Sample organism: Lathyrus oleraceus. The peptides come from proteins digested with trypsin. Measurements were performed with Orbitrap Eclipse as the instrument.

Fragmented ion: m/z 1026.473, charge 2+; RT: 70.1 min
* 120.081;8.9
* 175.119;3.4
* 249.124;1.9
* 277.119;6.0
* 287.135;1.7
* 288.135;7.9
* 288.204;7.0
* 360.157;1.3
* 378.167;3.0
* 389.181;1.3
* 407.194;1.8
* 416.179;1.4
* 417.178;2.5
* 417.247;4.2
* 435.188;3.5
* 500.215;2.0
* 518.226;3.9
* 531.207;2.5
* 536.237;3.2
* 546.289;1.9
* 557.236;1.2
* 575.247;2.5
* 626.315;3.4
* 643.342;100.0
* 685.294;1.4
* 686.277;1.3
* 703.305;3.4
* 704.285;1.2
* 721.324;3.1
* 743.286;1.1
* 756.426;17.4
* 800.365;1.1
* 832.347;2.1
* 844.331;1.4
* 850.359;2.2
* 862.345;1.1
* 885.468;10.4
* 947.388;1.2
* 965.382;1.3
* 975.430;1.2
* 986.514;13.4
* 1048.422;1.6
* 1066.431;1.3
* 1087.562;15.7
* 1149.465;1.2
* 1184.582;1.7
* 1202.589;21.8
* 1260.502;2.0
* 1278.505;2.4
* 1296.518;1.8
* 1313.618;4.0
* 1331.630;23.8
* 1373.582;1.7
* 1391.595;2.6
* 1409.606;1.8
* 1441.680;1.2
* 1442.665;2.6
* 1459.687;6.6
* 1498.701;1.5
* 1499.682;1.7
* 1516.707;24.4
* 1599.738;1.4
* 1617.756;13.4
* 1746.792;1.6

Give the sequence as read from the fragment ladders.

Precursor m/z 1026.473, charge 2+, neutral mass 2050.931 Da.

Here is the y series, read from the C-terminus and starting from water plus a proton (19.018):
y1 175.119: +156.101 = R
y2 288.204: +113.085 = L/I
y3 417.247: +129.043 = E
y4 546.289: +129.042 = E
y5 643.342: +97.053 = P
y6 756.426: +113.084 = L/I
y7 885.468: +129.042 = E
y8 986.514: +101.046 = T
y9 1087.562: +101.048 = T
y10 1202.589: +115.027 = D
y11 1331.630: +129.041 = E
y12 1459.687: +128.057 = Q
y13 1516.707: +57.020 = G
y14 1617.756: +101.049 = T
y15 1746.792: +129.036 = E
Subtract the last y ion from the whole peptide (MH+): 305.15 = an unassigned stretch

Here is the b series, read from the N-terminus and starting from a proton (1.007):
b(n) 435.188: +434.181 = an unassigned stretch
b(n) 536.237: +101.049 = T
b(n) 721.324: +185.087 = tentatively A + N, or G + Q, order unknown
b(n) 850.359: +129.035 = E
b(n) 965.382: +115.023 = D
b(n) 1066.431: +101.049 = T
b(n) 1296.518: +230.087 = tentatively E + T, order unknown
b(n) 1409.606: +113.088 = L/I

What the steps support is [gap 305.15]ETGQEDTTELPEELR; they leave the rest open. Read L as L or I.

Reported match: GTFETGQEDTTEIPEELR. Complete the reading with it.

GTF weighs 305.138, for the gap of 305.15.
Calculated mass 2050.933 Da; observed 2050.931 Da.

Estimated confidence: 99%
Identified fragments:
m/z 120.08: imm(F)
m/z 175.12: y(1)
m/z 249.12: TF internal
m/z 277.12: FE internal
m/z 287.14: TGQ internal
m/z 288.14: b(3)-18
m/z 288.20: y(2)
m/z 360.16: TFE-18 internal
m/z 378.17: TFE internal
m/z 407.19: a(4)
m/z 416.18: ETGQ internal
m/z 417.18: b(4)-18
m/z 417.25: y(3)
m/z 435.19: b(4)
m/z 518.23: b(5)-18
m/z 536.24: b(5)
m/z 546.29: y(4)
m/z 575.25: b(6)-18
m/z 626.32: y(5)-17
m/z 643.34: y(5)
m/z 703.31: b(7)-18
m/z 704.29: b(7)-17
m/z 721.32: b(7)
m/z 756.43: y(6)
m/z 800.37: y(14)-18^2+
m/z 832.35: b(8)-18
m/z 850.36: b(8)
m/z 885.47: y(7)
m/z 947.39: b(9)-18
m/z 965.38: b(9)
m/z 986.51: y(8)
m/z 1048.42: b(10)-18
m/z 1066.43: b(10)
m/z 1087.56: y(9)
m/z 1149.47: b(11)-18
m/z 1184.58: y(10)-18
m/z 1202.59: y(10)
m/z 1278.51: b(12)-18
m/z 1296.52: b(12)
m/z 1313.62: y(11)-18
m/z 1331.63: y(11)
m/z 1391.60: b(13)-18
m/z 1409.61: b(13)
m/z 1441.68: y(12)-18
m/z 1442.67: y(12)-17
m/z 1459.69: y(12)
m/z 1498.70: y(13)-18
m/z 1499.68: y(13)-17
m/z 1516.71: y(13)
m/z 1599.74: y(14)-18
m/z 1617.76: y(14)
m/z 1746.79: y(15)